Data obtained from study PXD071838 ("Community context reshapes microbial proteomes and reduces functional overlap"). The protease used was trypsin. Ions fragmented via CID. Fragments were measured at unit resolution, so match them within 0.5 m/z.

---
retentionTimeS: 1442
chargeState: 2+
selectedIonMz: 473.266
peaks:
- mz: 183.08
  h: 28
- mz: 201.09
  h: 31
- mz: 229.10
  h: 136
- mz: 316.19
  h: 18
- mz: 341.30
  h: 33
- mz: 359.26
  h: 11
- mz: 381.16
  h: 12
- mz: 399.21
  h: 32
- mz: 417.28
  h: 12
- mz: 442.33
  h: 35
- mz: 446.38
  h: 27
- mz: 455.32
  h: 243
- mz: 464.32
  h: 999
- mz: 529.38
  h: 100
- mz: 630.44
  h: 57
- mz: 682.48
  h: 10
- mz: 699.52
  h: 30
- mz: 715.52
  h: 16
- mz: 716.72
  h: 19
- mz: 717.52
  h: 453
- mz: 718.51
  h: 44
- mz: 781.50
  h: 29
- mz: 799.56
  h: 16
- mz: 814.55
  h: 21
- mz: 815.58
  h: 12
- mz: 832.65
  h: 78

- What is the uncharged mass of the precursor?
  Mass (neutral) 944.517 Da, computed as (m/z − 1.00728) × 2.

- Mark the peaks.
  442.33: y4, 529.38: y5 +S, 630.44: y6 +T, 717.52: y7 +S, 229.10: b2 +ID, 316.19: b3 +S, 417.28: b4 +T, 799.56: b8, 699.52: y7-H2O, 814.55: y8-H2O, 399.21: b4-H2O, 781.50: b8-H2O, 201.09: a2, 464.32: parent-H2O++, 718.51: y7 M+1, 815.58: y8-H2O M+1

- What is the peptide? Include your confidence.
  1. IDSTSPVVK (99%)